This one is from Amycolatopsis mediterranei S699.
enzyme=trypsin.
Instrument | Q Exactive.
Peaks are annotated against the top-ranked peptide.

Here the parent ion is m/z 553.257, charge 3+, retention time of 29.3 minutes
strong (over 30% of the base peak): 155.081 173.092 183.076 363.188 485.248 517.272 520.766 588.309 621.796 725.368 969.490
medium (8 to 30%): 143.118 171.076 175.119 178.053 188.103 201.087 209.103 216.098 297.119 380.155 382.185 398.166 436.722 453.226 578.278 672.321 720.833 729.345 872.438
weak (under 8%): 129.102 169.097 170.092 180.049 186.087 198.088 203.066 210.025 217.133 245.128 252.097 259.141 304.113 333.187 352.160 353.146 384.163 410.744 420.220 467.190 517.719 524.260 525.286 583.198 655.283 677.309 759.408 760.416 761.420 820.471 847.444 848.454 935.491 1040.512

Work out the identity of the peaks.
{"175.119": "y1", "333.187": "y3", "420.220": "y4", "517.272": "y5", "259.141": "y5++", "588.309": "y6", "725.368": "y7", "363.188": "y7++", "872.438": "y8", "436.722": "y8++", "969.490": "y9", "485.248": "y9++", "520.766": "y10++", "578.278": "y11++", "621.796": "y12++", "672.321": "y13++", "729.345": "y14++", "201.087": "b2", "720.833": "y14-NH3++", "183.076": "b2-H2O", "297.119": "b3-H2O", "398.166": "b4-H2O", "173.092": "a2", "169.097": "internal AP", "186.087": "internal AN", "188.103": "internal NT-CO", "198.088": "internal NT-H2O", "203.066": "internal SD", "209.103": "internal HA", "216.098": "internal NT", "217.133": "internal PF-CO", "245.128": "internal PF", "304.113": "internal TSD", "382.185": "internal PFH", "453.226": "internal APFH"}

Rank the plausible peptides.
* EANTSDAPFHAPSGTR	0.99

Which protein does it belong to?
Serine protease inhibitor serpin-like protein (RAM_33850, A0A9R0P2U0), residues 173 to 188.